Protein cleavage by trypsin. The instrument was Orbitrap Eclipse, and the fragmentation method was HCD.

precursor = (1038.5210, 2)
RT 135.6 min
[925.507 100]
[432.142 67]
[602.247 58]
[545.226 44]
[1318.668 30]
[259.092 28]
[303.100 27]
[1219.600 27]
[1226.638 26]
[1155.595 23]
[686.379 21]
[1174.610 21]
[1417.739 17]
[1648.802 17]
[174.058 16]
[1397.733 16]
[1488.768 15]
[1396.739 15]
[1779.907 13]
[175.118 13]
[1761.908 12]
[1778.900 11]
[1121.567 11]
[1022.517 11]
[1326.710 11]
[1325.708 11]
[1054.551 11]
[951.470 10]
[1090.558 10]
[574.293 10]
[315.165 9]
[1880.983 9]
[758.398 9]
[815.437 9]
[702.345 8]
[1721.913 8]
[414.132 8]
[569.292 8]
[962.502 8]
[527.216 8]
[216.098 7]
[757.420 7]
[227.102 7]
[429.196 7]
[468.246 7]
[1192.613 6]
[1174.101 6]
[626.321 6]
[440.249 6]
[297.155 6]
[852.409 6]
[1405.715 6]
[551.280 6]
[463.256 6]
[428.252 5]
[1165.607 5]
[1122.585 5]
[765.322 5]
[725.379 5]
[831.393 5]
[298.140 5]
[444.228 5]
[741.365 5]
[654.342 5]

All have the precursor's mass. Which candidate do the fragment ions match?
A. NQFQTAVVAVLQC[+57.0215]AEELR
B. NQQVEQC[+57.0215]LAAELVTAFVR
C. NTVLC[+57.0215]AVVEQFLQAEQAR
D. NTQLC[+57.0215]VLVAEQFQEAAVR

Candidate C.

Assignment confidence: 99%
Marked peaks: 1318.668 = y11, 1219.600 = y10, 1417.739 = y12, 1648.802 = y14, 1488.768 = y13, 175.118 = y1, 1761.908 = y15, 1090.558 = y9, 574.293 = y5, 315.165 = b3, 815.437 = y7, 702.345 = y6, 962.502 = y8, 216.098 = b2, 297.155 = b3-H2O, 428.252 = b4, 298.140 = b3-NH3, 444.228 = internal VLC[+57.0215]A, 741.365 = b7-NH3